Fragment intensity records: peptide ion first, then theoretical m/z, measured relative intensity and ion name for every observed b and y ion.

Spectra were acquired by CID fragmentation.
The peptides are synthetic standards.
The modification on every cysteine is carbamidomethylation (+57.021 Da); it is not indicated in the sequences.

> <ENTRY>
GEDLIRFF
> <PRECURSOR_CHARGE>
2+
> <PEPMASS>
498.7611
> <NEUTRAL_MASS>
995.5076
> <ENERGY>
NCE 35
* [166.086, 26] y(1)
* [187.071, 22] b(2)
* [302.098, 27] b(3)
* [313.155, 100] y(2)
* [342.687, 4] b(6)^2+
* [405.729, 7] y(6)^2+
* [415.182, 46] b(4)
* [416.222, 28] b(7)^2+
* [469.256, 85] y(3)
* [470.250, 41] y(7)^2+
* [528.266, 42] b(5)
* [582.340, 86] y(4)
* [684.367, 69] b(6)
* [695.424, 21] y(5)
* [810.451, 56] y(6)
* [831.436, 51] b(7)

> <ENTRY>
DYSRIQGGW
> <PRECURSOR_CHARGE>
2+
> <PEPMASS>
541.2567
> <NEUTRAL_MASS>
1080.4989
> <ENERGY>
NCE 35
* [205.097, 45] y(1)
* [262.119, 14] y(2)
* [279.098, 14] b(2)
* [318.161, 5] b(5)^2+
* [319.140, 43] y(3)
* [366.130, 5] b(3)
* [402.212, 7] y(7)^2+
* [439.212, 12] b(8)^2+
* [447.199, 24] y(4)
* [483.743, 10] y(8)^2+
* [522.231, 19] b(4)
* [560.283, 10] y(5)
* [635.315, 33] b(5)
* [716.384, 7] y(6)
* [763.373, 100] b(6)
* [803.416, 57] y(7)
* [820.395, 19] b(7)
* [877.416, 40] b(8)

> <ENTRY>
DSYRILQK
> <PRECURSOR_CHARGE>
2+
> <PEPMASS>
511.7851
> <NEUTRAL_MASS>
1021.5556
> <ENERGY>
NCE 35
* [147.113, 3] y(1)
* [203.066, 1] b(2)
* [275.171, 6] y(2)
* [374.703, 3] b(6)^2+
* [388.255, 6] y(3)
* [410.756, 10] y(6)^2+
* [438.732, 3] b(7)^2+
* [454.272, 100] y(7)^2+
* [501.340, 5] y(4)
* [522.231, 8] b(4)
* [635.315, 13] b(5)
* [657.441, 6] y(5)
* [748.399, 43] b(6)
* [820.504, 7] y(6)
* [876.457, 49] b(7)

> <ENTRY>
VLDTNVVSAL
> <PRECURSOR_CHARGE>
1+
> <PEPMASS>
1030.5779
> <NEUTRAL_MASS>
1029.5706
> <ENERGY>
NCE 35
* [429.234, 2] b(4)
* [488.308, 2] y(5)
* [543.277, 6] b(5)
* [642.346, 34] b(6)
* [703.398, 1] y(7)
* [741.414, 55] b(7)
* [818.425, 2] y(8)
* [828.446, 19] b(8)
* [899.483, 100] b(9)
* [931.509, 4] y(9)

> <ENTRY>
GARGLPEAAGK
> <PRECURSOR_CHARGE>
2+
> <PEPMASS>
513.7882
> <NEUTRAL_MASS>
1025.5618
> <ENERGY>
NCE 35
* [147.113, 3] y(1)
* [204.134, 37] y(2)
* [228.140, 1] b(5)^2+
* [275.171, 31] y(3)
* [276.666, 1] b(6)^2+
* [285.167, 8] b(3)
* [341.188, 2] b(7)^2+
* [342.188, 3] b(4)
* [346.208, 66] y(4)
* [376.706, 12] b(8)^2+
* [412.225, 9] b(9)^2+
* [440.735, 10] b(10)^2+
* [449.759, 2] y(9)^2+
* [455.272, 44] b(5)
* [475.251, 3] y(5)
* [485.277, 2] y(10)^2+
* [552.325, 3] b(6)
* [572.304, 45] y(6)
* [681.368, 86] b(7)
* [685.388, 5] y(7)
* [742.409, 15] y(8)
* [752.405, 51] b(8)
* [823.442, 100] b(9)
* [880.464, 57] b(10)
* [898.510, 23] y(9)

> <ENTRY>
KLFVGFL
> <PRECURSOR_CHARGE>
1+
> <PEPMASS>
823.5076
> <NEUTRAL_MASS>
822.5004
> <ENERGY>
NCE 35
* [242.186, 1] b(2)
* [279.170, 1] y(2)
* [336.192, 3] y(3)
* [389.255, 12] b(3)
* [435.260, 2] y(4)
* [488.323, 36] b(4)
* [545.345, 26] b(5)
* [582.329, 10] y(5)
* [692.413, 100] b(6)
* [695.413, 6] y(6)

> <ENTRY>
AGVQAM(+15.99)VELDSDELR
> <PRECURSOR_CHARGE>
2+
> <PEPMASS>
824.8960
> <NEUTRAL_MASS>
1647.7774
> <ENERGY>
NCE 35
* [288.203, 10] y(2)
* [356.193, 9] b(4)
* [417.246, 13] y(3)
* [427.230, 8] b(5)
* [488.733, 2] y(8)^2+
* [532.273, 12] y(4)
* [538.267, 2] y(9)^2+
* [574.265, 16] b(6)
* [611.785, 3] y(10)^2+
* [619.305, 46] y(5)
* [647.303, 13] y(11)^2+
* [673.334, 25] b(7)
* [711.332, 24] y(12)^2+
* [734.332, 69] y(6)
* [760.867, 5] y(13)^2+
* [789.377, 4] y(14)^2+
* [802.376, 24] b(8)
* [847.416, 64] y(7)
* [915.460, 23] b(9)
* [976.458, 100] y(8)
* [1030.487, 20] b(10)
* [1075.527, 67] y(9)
* [1117.519, 4] b(11)
* [1222.562, 49] y(10)
* [1232.546, 6] b(12)
* [1293.599, 49] y(11)
* [1361.589, 6] b(13)
* [1474.673, 9] b(14)

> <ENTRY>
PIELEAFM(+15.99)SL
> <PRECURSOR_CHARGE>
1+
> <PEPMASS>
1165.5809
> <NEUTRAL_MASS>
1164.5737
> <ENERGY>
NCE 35
* [340.187, 3] b(3)
* [453.271, 21] b(4)
* [513.238, 7] y(4)
* [582.313, 39] b(5)
* [584.275, 7] y(5)
* [653.350, 74] b(6)
* [713.317, 14] y(6)
* [800.419, 99] b(7)
* [826.401, 23] y(7)
* [947.454, 100] b(8)
* [955.444, 11] y(8)
* [1034.486, 90] b(9)
* [1068.528, 4] y(9)

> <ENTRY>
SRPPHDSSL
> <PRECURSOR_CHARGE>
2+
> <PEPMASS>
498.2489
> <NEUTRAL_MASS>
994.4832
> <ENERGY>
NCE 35
* [219.134, 15] y(2)
* [219.627, 3] b(4)^2+
* [244.140, 10] b(2)
* [288.156, 8] b(5)^2+
* [306.166, 11] y(3)
* [341.193, 51] b(3)
* [345.670, 48] b(6)^2+
* [376.682, 4] y(7)^2+
* [389.186, 100] b(7)^2+
* [421.193, 19] y(4)
* [432.702, 96] b(8)^2+
* [454.733, 6] y(8)^2+
* [575.305, 41] b(5)
* [655.305, 35] y(6)
* [690.332, 47] b(6)
* [752.357, 13] y(7)
* [777.364, 13] b(7)
* [864.396, 1] b(8)
* [908.458, 6] y(8)

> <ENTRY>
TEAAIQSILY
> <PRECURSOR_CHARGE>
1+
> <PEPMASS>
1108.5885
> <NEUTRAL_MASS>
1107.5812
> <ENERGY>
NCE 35
* [373.172, 3] b(4)
* [486.256, 8] b(5)
* [495.281, 8] y(4)
* [614.314, 12] b(6)
* [623.340, 14] y(5)
* [701.346, 17] b(7)
* [736.424, 4] y(6)
* [807.461, 4] y(7)
* [814.430, 82] b(8)
* [878.498, 2] y(8)
* [927.515, 100] b(9)

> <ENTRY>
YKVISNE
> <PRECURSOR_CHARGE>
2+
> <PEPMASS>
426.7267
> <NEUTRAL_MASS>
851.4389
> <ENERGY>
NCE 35
* [148.060, 13] y(1)
* [262.103, 14] y(2)
* [292.166, 34] b(2)
* [296.179, 1] b(5)^2+
* [345.195, 2] y(6)^2+
* [349.135, 100] y(3)
* [353.200, 9] b(6)^2+
* [391.234, 13] b(3)
* [462.219, 13] y(4)
* [504.318, 96] b(4)
* [561.288, 36] y(5)
* [591.350, 11] b(5)
* [689.383, 9] y(6)
* [705.393, 17] b(6)

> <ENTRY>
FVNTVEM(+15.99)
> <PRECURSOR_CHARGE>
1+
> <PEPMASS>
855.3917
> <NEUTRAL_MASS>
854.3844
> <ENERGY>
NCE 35
* [247.144, 3] b(2)
* [295.096, 10] y(2)
* [361.187, 14] b(3)
* [394.164, 12] y(3)
* [462.235, 27] b(4)
* [495.212, 14] y(4)
* [561.303, 100] b(5)
* [609.255, 37] y(5)
* [690.346, 90] b(6)
* [708.323, 2] y(6)

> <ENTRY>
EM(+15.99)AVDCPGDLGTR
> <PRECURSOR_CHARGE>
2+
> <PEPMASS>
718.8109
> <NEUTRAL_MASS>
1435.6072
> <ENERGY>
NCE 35
* [276.167, 3] y(2)
* [277.085, 4] b(2)
* [333.188, 19] y(3)
* [348.122, 4] b(3)
* [446.272, 68] y(4)
* [447.191, 20] b(4)
* [545.253, 12] y(10)^2+
* [561.299, 25] y(5)
* [562.218, 14] b(5)
* [618.321, 6] y(6)
* [654.290, 3] y(12)^2+
* [715.373, 2] y(7)
* [875.404, 53] y(8)
* [876.323, 21] b(8)
* [990.431, 100] y(9)
* [991.350, 47] b(9)
* [1089.499, 13] y(10)
* [1104.434, 4] b(10)
* [1160.536, 17] y(11)
* [1161.455, 8] b(11)
* [1262.503, 1] b(12)

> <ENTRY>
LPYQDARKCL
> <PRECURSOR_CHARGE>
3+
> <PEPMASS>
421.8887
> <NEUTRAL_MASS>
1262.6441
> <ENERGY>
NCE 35
* [211.144, 3] b(2)
* [292.133, 1] y(2)
* [324.187, 100] y(5)^2+
* [445.729, 1] y(7)^2+
* [527.261, 25] y(8)^2+
* [566.782, 2] b(9)^2+
* [575.787, 70] y(9)^2+
* [576.329, 40] y(4)
* [617.293, 36] b(5)